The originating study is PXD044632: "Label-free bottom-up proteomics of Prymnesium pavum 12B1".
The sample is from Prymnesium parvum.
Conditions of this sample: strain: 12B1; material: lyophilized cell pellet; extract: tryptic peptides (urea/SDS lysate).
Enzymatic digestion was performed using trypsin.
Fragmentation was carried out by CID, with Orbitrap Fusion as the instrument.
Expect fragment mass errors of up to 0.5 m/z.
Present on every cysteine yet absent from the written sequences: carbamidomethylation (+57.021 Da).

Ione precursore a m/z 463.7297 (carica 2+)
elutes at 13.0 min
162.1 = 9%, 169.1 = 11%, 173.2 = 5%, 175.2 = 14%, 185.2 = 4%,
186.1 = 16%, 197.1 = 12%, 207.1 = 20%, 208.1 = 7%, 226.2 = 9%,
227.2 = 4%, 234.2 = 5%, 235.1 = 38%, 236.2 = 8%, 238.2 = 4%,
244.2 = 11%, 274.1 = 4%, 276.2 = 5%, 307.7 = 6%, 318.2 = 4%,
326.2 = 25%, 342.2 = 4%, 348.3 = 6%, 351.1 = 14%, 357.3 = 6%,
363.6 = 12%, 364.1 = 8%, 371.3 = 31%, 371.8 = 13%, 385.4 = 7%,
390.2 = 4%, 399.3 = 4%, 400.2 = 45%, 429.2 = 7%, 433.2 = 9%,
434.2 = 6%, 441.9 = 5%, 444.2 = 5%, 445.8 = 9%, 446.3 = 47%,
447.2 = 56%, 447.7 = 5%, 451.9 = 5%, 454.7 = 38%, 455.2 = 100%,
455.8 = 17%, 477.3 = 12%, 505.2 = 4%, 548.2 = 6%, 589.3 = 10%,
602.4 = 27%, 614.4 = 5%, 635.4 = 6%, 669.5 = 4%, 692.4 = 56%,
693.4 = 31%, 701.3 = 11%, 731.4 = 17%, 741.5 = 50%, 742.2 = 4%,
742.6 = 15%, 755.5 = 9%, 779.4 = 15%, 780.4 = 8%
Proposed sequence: FSGSTVNSK, probability 99%
PTMs: none
Chemical formula: C39H63N11O15
Calculated mass: 925.4505 Da
Matched intensity: 34%
Cleavages seen: 8 of 8
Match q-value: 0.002
Protein's organism: Prymnesium parvum
Observed mass: 925.445 Da
Residues the ladder does not order: none
Fragment annotation:
* 455.2 = precursor-H2O 2+
* 692.4 = y7
* 447.2 = y4
* 235.1 = b2
* 207.1 = a2
* 779.4 = y8
* 780.4 = b8
* 429.2 = y4-H2O
* 548.2 = y5
* 635.4 = y6
* 348.3 = y3
* 234.2 = y2
* 274.1 = b3-H2O
* 318.2 = y6 2+
* 390.2 = y8 2+